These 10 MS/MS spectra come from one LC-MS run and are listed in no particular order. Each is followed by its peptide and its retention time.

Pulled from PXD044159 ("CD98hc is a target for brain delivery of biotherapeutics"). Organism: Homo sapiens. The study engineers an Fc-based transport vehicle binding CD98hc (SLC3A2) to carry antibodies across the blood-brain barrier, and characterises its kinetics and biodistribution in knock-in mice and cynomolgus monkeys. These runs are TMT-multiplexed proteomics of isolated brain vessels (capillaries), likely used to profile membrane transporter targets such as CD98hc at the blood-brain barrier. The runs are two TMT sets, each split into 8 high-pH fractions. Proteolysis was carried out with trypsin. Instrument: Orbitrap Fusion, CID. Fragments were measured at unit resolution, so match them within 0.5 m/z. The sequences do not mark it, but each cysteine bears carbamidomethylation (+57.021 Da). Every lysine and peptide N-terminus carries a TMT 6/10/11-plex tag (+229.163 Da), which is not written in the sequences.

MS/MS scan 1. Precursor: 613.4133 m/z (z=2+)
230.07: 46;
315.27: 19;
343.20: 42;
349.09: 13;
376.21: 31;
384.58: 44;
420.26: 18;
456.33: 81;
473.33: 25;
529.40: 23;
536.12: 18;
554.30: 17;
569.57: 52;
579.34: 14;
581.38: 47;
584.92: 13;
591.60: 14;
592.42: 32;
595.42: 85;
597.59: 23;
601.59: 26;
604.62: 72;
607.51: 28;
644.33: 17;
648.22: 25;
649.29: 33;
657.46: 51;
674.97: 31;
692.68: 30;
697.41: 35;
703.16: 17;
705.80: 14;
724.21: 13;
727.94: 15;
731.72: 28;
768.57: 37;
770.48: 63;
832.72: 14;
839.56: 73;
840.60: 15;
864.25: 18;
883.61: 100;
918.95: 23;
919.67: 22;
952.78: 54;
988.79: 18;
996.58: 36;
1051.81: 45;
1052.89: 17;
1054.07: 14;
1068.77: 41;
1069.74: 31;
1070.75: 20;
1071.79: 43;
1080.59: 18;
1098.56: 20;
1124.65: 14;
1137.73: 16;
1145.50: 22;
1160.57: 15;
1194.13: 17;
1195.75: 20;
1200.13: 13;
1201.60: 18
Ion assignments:
529.40: y(5)
657.46: y(6) +Q
770.48: y(7) +I
883.61: y(8) +L
343.20: b(1) +L
456.33: b(2) +L
569.57: b(3) +I
697.41: b(4) +Q
768.57: b(5) +A
839.56: b(6) +A
952.78: b(7) +I
1051.81: b(8) +V
315.27: a(1)
604.62: parent-H2O^2
840.60: b(6)+i
1052.89: b(8)+i
Interpretation: LLIQAAIVR (secure, 99%)
Eluted at 126.5 min

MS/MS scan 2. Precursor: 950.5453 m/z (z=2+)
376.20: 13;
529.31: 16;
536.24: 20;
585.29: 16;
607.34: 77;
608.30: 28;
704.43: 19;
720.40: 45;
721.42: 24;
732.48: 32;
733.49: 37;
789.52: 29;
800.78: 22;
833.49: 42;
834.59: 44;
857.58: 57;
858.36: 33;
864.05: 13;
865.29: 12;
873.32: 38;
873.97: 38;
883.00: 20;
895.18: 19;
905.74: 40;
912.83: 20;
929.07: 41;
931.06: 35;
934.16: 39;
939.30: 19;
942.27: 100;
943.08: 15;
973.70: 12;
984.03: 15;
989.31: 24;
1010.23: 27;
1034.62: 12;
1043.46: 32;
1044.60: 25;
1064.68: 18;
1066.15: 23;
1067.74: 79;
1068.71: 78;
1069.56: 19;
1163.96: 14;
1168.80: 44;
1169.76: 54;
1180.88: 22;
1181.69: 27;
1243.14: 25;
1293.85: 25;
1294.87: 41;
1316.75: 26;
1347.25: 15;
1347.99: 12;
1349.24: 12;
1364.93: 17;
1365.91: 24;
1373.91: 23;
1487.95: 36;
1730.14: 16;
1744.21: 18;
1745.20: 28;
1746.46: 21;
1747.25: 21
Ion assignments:
376.20: y(1) +K
536.24: y(2) +C
607.34: y(3) +A
720.40: y(4) +I
857.58: y(5) +H
1067.74: y(7) +PL
1168.80: y(8) +T
800.78: y(12)^2
585.29: b(4)
732.48: b(5) +F
833.49: b(6) +T
1043.46: b(8) +PL
1180.88: b(9) +H
1293.85: b(10) +I
1364.93: b(11) +A
704.43: a(5)
608.30: y(3)+i
721.42: y(4)+i
1044.60: b(8)+i
Interpretation: ALNGFTPLHIACK (secure, 99%)
Eluted at 111.9 min

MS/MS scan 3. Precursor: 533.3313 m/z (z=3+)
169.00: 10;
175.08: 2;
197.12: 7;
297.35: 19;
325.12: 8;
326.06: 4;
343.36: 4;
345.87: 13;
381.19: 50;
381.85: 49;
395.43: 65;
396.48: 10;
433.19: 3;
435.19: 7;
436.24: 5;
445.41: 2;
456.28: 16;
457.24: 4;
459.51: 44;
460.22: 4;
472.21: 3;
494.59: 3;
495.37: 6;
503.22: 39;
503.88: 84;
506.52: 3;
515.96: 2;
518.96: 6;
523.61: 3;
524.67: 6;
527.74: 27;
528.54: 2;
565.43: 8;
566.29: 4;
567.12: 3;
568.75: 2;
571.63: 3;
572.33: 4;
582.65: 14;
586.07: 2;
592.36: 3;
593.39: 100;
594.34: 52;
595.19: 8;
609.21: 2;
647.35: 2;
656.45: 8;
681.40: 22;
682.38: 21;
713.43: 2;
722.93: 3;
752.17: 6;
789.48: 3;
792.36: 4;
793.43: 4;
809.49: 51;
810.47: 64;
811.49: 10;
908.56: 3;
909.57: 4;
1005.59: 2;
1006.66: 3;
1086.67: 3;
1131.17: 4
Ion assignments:
175.08: y(1) +R
435.19: y(3) +FL
681.40: y(5) +FV
809.49: y(6) +Q
908.56: y(7) +V
1005.59: y(8) +P
503.22: y(8)^2
381.85: y(9)^3 +H
343.36: b(1) +L
456.28: b(2) +I
593.39: b(3) +H
297.35: b(3)^2
345.87: b(4)^2 +P
789.48: b(5) +V
395.43: b(5)^2
459.51: b(6)^2 +Q
582.65: b(8)^2 +FV
565.43: a(3)
527.74: parent-H2O^3
457.24: b(2)+i
594.34: b(3)+i
Interpretation: LIHPVQFVFLR (secure, 99%)
Eluted at 143.1 min

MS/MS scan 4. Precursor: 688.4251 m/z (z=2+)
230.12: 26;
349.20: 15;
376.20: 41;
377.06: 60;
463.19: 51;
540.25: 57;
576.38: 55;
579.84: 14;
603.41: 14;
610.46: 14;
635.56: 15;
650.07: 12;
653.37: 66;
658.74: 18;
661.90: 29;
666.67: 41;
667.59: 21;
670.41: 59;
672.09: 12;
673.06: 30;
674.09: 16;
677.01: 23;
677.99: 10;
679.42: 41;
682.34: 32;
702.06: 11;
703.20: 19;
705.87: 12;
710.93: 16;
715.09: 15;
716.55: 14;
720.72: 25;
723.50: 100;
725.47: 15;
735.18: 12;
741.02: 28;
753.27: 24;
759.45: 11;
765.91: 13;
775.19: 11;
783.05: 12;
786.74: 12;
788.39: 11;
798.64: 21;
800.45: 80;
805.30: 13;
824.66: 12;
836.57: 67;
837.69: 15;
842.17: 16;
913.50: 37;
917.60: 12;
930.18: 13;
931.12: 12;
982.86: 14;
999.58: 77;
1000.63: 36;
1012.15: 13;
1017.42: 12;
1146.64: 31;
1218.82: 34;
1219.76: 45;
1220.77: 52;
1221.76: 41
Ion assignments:
376.20: y(1) +K
463.19: y(2) +S
576.38: y(3) +L
723.50: y(4) +F
836.57: y(5) +L
999.58: y(6) +Y
540.25: b(2) +FY
653.37: b(3) +L
800.45: b(4) +F
913.50: b(5) +L
349.20: a(1)
679.42: parent-H2O^2
837.69: y(5)+i
Interpretation: FYLFLSK (secure, 99%)
Eluted at 162.7 min

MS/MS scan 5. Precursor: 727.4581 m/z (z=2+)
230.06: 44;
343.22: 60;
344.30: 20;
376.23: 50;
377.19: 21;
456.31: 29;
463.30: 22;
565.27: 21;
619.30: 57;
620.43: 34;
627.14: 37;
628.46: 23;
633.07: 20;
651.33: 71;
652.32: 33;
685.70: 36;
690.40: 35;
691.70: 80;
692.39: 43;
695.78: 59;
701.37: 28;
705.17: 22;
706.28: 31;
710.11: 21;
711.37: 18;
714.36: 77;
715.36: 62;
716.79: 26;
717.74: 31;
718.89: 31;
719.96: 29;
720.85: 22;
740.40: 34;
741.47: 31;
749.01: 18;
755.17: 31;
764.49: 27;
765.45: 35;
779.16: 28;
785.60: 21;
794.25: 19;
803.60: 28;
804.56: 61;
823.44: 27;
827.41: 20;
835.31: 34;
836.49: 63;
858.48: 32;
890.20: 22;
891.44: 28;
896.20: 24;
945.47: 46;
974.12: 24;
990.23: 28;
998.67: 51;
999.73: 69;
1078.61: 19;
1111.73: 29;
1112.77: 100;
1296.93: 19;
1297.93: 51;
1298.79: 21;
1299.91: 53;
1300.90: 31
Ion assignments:
376.23: y(1) +K
463.30: y(2) +S
651.33: y(4) +ST
764.49: y(5) +L
835.31: y(6) +A
998.67: y(7) +Y
1111.73: y(8) +L
343.22: b(1) +I
456.31: b(2) +L
619.30: b(3) +Y
690.40: b(4) +A
803.60: b(5) +L
1078.61: b(8) +STS
652.32: y(4)+i
Interpretation: ILYALSTSK (secure, 99%)
Eluted at 123.3 min

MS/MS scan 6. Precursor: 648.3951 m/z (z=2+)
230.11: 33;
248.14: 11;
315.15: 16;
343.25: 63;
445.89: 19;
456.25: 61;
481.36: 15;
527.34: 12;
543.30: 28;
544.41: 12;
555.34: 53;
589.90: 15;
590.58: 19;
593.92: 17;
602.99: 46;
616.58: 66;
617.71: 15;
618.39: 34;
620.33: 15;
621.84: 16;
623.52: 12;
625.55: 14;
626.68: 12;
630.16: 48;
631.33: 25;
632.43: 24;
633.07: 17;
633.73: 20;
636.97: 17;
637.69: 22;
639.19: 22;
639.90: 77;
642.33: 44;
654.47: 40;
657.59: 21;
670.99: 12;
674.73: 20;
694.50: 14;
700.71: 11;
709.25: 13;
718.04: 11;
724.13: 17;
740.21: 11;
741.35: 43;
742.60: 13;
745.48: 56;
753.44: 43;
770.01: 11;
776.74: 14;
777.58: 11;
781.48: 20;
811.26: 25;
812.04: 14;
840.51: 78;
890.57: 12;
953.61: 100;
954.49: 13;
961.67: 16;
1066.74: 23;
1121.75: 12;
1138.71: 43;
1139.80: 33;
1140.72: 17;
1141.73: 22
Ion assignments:
543.30: y(4)
642.33: y(5) +V
741.35: y(6) +V
840.51: y(7) +V
953.61: y(8) +I
343.25: b(1) +L
456.25: b(2) +I
555.34: b(3) +V
654.47: b(4) +V
753.44: b(5) +V
890.57: b(6) +H
961.67: b(7) +A
1121.75: b(8) +C
315.15: a(1)
527.34: a(3)
544.41: y(4)+i
954.49: y(8)+i
Interpretation: LIVVVHACR (secure, 99%)
Eluted at 67.7 min

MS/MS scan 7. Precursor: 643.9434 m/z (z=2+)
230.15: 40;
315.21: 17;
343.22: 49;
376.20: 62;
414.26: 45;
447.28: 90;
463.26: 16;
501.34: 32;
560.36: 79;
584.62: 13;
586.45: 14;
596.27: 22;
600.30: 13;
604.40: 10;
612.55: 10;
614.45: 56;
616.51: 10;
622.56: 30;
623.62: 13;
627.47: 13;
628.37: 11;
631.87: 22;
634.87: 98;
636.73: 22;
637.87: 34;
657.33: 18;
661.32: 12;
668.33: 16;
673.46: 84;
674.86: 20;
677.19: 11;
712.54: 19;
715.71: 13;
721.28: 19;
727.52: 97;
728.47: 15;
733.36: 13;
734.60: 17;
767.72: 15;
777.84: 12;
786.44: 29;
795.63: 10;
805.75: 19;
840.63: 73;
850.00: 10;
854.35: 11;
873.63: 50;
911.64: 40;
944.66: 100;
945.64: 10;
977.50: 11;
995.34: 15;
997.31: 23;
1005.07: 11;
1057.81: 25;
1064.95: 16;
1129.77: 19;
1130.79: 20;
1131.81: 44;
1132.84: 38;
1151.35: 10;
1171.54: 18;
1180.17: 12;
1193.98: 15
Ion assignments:
376.20: y(1) +K
447.28: y(2) +A
560.36: y(3) +L
673.46: y(4) +L
786.44: y(5) +L
873.63: y(6) +S
944.66: y(7) +A
343.22: b(1) +I
414.26: b(2) +A
501.34: b(3) +S
614.45: b(4) +L
727.52: b(5) +L
840.63: b(6) +L
911.64: b(7) +A
315.21: a(1)
586.45: a(4)
634.87: parent-H2O^2
728.47: b(5)+i
945.64: y(7)+i
Interpretation: IASLLLAK (secure, 99%)
Eluted at 148.8 min

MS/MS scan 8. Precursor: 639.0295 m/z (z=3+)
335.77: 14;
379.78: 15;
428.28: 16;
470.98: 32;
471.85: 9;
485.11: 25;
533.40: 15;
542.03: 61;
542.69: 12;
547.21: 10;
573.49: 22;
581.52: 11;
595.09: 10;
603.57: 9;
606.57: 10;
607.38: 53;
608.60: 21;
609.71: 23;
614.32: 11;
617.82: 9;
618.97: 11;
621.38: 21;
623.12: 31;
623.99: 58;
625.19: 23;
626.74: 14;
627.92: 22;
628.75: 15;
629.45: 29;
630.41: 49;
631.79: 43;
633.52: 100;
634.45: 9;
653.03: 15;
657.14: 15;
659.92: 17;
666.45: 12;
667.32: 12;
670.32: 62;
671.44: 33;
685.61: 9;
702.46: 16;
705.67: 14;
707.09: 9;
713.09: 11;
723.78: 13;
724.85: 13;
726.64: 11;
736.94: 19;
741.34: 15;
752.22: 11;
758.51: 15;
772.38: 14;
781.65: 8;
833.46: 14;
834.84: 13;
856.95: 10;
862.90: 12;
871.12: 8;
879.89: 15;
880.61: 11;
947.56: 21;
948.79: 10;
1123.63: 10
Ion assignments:
573.49: y(5)
670.32: y(6) +P
833.46: y(7) +Y
947.56: y(8) +N
758.51: b(4)
379.78: b(4)^2
428.28: b(5)^2 +P
542.03: b(7)^2 +IN
623.12: b(8)^2 +Y
871.12: b(13)^2
671.44: y(6)+i
Interpretation: RVLCPINYPLSPTR (secure, 99%)
Eluted at 87.5 min

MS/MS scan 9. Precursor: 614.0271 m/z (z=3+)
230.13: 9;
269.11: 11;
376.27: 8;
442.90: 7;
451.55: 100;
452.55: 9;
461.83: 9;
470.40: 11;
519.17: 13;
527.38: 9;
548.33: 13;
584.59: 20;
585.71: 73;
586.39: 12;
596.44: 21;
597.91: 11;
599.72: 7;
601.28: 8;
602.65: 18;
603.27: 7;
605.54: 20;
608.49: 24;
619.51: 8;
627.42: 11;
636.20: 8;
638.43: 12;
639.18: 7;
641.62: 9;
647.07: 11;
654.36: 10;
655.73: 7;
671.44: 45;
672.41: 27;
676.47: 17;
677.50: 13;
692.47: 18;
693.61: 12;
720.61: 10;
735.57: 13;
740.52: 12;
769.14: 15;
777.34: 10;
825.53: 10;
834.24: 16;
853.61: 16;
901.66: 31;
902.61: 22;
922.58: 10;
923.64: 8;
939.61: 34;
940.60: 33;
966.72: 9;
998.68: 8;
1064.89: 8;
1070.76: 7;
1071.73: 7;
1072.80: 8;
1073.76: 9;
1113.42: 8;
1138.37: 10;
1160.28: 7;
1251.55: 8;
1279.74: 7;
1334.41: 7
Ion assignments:
548.33: y(4)
619.51: y(5) +A
676.47: y(6) +G
901.66: y(8) +PQ
451.55: y(8)^2
1072.80: y(10) +GN
585.71: y(11)^2 +P
584.59: b(3) +QLL
671.44: b(4) +S
825.53: b(6) +PG
939.61: b(7) +N
470.40: b(7)^2
519.17: b(8)^2 +P
647.07: b(11)^2 +QGA
720.61: b(12)^2 +F
777.34: b(13)^2 +L
998.68: y(9)-NH3
654.36: b(4)-NH3
740.52: a(5)
902.61: y(8)+i
Interpretation: QLLSPGNPQGAFLIR (secure, 99%)
Eluted at 131.0 min

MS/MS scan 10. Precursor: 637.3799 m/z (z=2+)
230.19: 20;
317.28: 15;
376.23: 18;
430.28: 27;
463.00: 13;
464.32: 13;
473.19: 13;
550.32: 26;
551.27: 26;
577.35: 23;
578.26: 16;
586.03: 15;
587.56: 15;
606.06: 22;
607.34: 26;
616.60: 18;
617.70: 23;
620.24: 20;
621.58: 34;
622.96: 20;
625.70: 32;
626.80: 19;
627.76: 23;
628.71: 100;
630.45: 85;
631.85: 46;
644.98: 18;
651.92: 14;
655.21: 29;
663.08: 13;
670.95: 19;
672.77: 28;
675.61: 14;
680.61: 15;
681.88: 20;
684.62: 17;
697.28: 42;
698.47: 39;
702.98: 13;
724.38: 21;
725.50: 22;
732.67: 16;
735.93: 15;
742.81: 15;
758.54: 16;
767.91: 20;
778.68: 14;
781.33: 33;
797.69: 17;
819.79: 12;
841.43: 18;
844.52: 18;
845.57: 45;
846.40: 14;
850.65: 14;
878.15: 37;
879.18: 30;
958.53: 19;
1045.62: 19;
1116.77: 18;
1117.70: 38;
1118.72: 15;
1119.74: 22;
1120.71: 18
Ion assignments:
376.23: y(1) +K
550.32: y(3) +SS
697.28: y(4) +F
844.52: y(5) +F
317.28: b(1) +S
430.28: b(2) +L
577.35: b(3) +F
724.38: b(4) +F
628.71: parent-H2O^2
Interpretation: SLFFSSK (secure, 99%)
Eluted at 103.0 min